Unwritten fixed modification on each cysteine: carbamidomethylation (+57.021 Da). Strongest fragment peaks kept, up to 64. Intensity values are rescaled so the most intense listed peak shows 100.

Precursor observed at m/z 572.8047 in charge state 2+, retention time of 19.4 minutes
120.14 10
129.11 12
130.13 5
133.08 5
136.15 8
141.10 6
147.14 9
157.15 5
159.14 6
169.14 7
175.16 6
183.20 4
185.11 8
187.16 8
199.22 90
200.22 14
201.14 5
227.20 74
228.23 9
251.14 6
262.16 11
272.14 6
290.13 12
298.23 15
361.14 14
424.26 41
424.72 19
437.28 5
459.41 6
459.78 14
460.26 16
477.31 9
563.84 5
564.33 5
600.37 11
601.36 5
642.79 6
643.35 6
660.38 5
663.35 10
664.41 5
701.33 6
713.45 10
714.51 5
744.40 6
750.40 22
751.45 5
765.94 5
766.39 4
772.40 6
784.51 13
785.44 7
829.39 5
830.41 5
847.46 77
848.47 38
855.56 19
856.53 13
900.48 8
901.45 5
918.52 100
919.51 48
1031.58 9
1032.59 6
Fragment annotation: 147.14 y1+; 262.16 y2+; 477.31 y4+; 663.35 y5+; 750.40 y6+; 847.46 y7+; 424.26 y7++; 918.52 y8+; 459.78 y8++; 1031.58 y9+; 227.20 b2+; 298.23 b3+; 129.11 y1-H2O+; 829.39 y7-H2O+; 900.48 y8-H2O+; 199.22 a2+; 563.84 precursor-H2O++; 159.14 imm W; 664.41 y5+ M+1; 751.45 y6+ M+1; 848.47 y7+ M+1; 919.51 y8+ M+1; 1032.59 y9+ M+1
Candidate peptides:
#1 IIAPSWNTDK [99%]
PTMs: none
Bonds covered: 8 of 9
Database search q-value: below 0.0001
Precursor neutral mass: 1143.595 Da
Residues the ladder does not order: N7-T8

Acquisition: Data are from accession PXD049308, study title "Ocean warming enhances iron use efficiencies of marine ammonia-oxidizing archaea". Organism(s): Nitrosopumilus maritimus SCM1. Sample conditions: strain: SCM1; material: whole cells; medium: trace metal clean medium with 1 mM ammonia. Enzyme: trypsin. MS/MS acquired on Orbitrap Fusion. Fragment masses are of low resolution, good to about 0.5 m/z.